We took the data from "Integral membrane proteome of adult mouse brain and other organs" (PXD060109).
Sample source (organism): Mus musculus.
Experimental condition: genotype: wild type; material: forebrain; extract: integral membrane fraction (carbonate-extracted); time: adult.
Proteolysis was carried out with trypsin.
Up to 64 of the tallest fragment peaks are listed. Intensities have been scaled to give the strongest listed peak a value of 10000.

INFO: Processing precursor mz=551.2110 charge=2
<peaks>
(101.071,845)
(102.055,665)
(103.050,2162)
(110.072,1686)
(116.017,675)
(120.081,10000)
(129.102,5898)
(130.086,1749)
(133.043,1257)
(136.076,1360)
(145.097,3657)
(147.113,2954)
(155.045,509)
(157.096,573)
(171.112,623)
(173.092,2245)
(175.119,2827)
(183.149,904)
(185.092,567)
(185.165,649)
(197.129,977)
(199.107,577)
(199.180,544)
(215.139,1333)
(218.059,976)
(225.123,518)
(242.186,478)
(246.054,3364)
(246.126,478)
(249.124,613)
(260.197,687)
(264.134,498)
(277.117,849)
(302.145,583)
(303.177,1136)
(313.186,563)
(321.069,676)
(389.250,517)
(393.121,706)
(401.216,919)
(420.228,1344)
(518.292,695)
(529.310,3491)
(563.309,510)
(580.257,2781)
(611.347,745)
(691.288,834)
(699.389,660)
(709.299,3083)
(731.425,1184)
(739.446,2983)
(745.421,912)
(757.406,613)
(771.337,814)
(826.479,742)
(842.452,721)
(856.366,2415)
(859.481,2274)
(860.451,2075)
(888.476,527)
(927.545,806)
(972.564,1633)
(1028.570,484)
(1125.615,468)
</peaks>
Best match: (fo)-GC(cam)FEC(cam)C(cam)IK - 90%
Mods: formylation on the N-terminus, carbamidomethylation on C2, carbamidomethylation on C5 and carbamidomethylation on C6
Monoisotopic mass: 1100.4089 Da
Matched intensity: 43%
Bond coverage: 6 of 7
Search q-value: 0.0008
Order not fixed by the main ion series: G1-C2
Fragment ions: 102.055 immonium E, 120.081 immonium F, 129.102 y_1-H2O, 130.086 y_1-NH3, 133.043 immonium C(cam), 147.113 y_1, 218.059 a_2, 242.186 y_2-H2O, 246.054 b_2, 260.197 y_2, 393.121 b_3, 420.228 y_3, 580.257 y_4, 691.288 y_5-H2O, 709.299 y_5, 856.366 y_6